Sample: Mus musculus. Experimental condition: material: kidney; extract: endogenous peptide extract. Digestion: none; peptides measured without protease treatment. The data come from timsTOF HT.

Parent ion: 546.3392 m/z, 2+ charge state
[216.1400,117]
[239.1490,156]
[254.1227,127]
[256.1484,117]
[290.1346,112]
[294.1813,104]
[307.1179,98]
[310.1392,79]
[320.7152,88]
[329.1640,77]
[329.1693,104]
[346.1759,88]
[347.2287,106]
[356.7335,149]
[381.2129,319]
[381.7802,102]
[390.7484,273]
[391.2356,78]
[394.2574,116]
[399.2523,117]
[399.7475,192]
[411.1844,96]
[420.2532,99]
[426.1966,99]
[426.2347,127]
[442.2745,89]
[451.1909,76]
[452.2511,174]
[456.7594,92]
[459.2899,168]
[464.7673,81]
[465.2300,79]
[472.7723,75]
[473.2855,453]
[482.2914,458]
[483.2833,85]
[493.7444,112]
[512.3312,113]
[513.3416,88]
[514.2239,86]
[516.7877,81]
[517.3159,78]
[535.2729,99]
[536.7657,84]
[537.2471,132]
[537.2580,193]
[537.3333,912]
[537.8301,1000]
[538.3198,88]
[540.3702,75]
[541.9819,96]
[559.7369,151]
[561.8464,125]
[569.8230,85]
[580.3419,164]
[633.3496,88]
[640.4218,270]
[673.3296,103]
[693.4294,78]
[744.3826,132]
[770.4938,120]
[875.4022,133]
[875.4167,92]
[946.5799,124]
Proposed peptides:
- NRKIKASFK - very strong
PTMs: none | Formula: C49H86N16O12 | Calculated monoisotopic mass: 1090.6611 Da | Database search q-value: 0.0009 | From protein: Carbonic anhydrase 2 (Ca2, P00920) | Position in protein: 252-260 | Protein's organism: Mus musculus | Precursor neutral mass: 1090.664 Da
Peak identities: 254.1227 [b2-NH3] | 294.1813 [y2] | 320.7152 [b5++] | 347.2287 [b6-H2O++] | 381.2129 [y3] | 390.7484 [b7-H2O++] | 391.2356 [b7-NH3++] | 399.7475 [b7++] | 452.2511 [y4] | 464.7673 [b8-NH3++] | 473.2855 [b8++] | 512.3312 [b4] | 537.3333 [prec-H2O++] | 537.8301 [prec-NH3++] | 580.3419 [y5] | 640.4218 [b5] | 693.4294 [y6]